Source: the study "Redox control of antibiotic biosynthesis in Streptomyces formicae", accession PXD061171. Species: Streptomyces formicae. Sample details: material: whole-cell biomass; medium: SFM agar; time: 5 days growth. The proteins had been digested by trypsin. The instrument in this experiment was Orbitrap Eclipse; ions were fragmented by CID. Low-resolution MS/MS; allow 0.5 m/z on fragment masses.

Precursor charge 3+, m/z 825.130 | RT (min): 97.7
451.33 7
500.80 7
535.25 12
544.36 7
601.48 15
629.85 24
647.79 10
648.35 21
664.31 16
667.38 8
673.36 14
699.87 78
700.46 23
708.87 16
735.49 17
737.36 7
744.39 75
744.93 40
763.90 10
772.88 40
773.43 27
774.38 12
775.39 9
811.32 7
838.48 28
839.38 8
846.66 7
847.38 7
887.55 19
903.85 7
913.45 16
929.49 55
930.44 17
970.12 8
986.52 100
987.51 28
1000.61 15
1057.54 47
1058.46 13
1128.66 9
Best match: (tmtpro)-AADLVILSGGGSAAGPALLC(cam)SLR
Chance of being right: 90%
Formula: C101[13C]7H186N28[15N]2O33S; Intensity explained: 77%; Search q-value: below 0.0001; From protein: Endonuclease/exonuclease/phosphatase domain-containing protein (KY5_2110c, A0A291Q6F4); Taxon: Streptomyces formicae; Residues the ladder does not order: A1-I6, S8-G10, P16-L18, C20-R23
Annotated peaks: y9 = 986.52, b13-H2O 2+ = 699.87, b14 2+ = 744.39, y8 = 929.49, y10 = 1057.54, b15 2+ = 772.88, y9 isotope = 987.51, b11 2+ = 629.85, y5 = 648.35, b6 = 887.55, y8 isotope = 930.44, b14-H2O 2+ = 735.49, b18 2+ = 913.45, b13 2+ = 708.87, b12-H2O 2+ = 664.31, b10 2+ = 601.48, b7 = 1000.61, b12 2+ = 673.36, y10 isotope = 1058.46, y4 = 535.25, b15-H2O 2+ = 763.90, y11 = 1128.66, b19 2+ = 970.12, y16 2+ = 737.36, b7 2+ = 500.80